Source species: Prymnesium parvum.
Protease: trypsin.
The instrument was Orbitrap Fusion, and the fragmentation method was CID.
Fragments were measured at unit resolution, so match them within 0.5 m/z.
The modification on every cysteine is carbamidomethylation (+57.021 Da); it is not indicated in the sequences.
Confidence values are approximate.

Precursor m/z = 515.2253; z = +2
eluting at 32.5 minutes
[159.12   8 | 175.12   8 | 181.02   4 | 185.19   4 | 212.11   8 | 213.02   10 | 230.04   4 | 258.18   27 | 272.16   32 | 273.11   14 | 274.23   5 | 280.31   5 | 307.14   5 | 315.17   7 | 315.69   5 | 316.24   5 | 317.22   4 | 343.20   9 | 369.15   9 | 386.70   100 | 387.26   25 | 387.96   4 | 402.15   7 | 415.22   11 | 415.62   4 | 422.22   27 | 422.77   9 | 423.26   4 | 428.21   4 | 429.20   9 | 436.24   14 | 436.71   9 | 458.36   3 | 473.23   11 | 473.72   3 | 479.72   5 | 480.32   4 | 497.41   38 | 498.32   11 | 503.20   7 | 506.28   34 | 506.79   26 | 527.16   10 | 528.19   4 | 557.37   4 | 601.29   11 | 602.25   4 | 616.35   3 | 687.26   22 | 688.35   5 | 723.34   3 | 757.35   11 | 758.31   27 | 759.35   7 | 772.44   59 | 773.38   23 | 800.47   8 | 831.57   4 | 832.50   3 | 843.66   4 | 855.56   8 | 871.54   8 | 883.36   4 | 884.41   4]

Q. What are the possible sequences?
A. ASALCGYCK
Confidence: firm

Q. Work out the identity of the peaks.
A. b2+ at 159.12 | b3-H2O+ at 212.11 | b3+ at 230.04 | y2+ at 307.14 | a4+ at 315.17 | b4+ at 343.20 | y7++ at 436.24 | y8++ at 479.72 | b5+ at 503.20 | precursor-H2O++ at 506.28 | y4+ at 527.16 | y4+ isotope at 528.19 | y5+ at 687.26 | y5+ isotope at 688.35 | b7+ at 723.34 | y6+ at 800.47 | y7+ at 871.54 | b8+ at 883.36

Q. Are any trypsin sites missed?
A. None present.

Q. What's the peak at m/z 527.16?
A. What appears at m/z 527.16 is y4+, namely the last 4 residues (GYCK), charge 1+.

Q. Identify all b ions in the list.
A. b2, b3, b4, b5, b7 and b8.

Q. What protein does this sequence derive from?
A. Uncharacterized protein (AB1Y20_023389, A0AB34JD40), residues 43 to 51.